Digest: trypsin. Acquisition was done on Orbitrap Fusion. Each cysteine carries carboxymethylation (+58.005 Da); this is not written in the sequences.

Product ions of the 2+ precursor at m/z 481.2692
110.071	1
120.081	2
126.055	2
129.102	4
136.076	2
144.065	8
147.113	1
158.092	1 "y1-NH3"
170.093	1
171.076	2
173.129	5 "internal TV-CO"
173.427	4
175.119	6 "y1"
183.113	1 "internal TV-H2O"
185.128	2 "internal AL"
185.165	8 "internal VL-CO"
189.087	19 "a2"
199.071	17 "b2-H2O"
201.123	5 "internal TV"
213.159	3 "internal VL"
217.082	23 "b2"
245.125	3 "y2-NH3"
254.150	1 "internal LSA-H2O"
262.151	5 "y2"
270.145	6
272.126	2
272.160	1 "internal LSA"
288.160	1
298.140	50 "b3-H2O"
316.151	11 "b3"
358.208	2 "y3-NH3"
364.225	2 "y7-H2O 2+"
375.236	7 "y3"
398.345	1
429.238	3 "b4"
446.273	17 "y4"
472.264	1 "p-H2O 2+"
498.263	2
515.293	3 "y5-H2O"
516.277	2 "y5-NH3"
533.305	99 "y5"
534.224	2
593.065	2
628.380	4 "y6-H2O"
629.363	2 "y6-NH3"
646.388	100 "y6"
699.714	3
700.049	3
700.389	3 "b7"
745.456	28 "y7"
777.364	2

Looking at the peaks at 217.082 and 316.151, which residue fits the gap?
The two peaks differ by 99.069; this matches valine (V), residue mass 99.068.

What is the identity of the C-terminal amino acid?
Arginine, R.

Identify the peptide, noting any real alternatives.
DTVLSALSR
Match confidence: secure